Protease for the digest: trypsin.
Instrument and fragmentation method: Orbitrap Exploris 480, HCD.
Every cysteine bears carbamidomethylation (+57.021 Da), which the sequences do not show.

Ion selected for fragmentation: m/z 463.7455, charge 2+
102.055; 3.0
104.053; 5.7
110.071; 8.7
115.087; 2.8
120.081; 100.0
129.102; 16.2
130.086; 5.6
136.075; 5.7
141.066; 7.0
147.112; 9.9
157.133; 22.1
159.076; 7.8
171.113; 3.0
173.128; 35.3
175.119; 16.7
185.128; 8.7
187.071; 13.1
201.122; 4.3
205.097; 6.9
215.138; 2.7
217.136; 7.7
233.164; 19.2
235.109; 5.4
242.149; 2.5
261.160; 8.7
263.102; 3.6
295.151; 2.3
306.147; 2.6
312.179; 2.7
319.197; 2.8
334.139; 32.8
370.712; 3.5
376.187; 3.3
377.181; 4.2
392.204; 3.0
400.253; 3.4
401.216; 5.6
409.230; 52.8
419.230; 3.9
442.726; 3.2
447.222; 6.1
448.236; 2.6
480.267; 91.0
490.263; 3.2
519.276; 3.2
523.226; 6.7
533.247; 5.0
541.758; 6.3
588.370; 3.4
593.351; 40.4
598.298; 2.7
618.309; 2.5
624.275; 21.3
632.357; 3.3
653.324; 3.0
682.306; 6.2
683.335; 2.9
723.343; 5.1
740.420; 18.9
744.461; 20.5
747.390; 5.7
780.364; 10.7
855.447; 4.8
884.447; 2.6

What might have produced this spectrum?
  ADFIAPHR (secure)

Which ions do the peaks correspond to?
120.081 (imm. F), 480.267 (y4), 409.230 (y3), 593.351 (y5), 334.139 (b3), 157.133 (internal IA-CO), 233.164 (internal FI-CO), 740.420 (y6), 175.119 (y1), 187.071 (b2), 110.071 (imm. H), 185.128 (internal IA), 261.160 (internal FI), 159.076 (a2), 447.222 (b4), 235.109 (internal DF-CO), 855.447 (y7), 419.230 (a4), 263.102 (internal DF), 370.712 (y6++), 376.187 (internal DFI), 392.204 (y3-NH3), 312.179 (y2), 306.147 (a3), 295.151 (y2-NH3)

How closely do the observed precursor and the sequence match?
The deviation from the calculated m/z of 463.7458 is -0.6 ppm.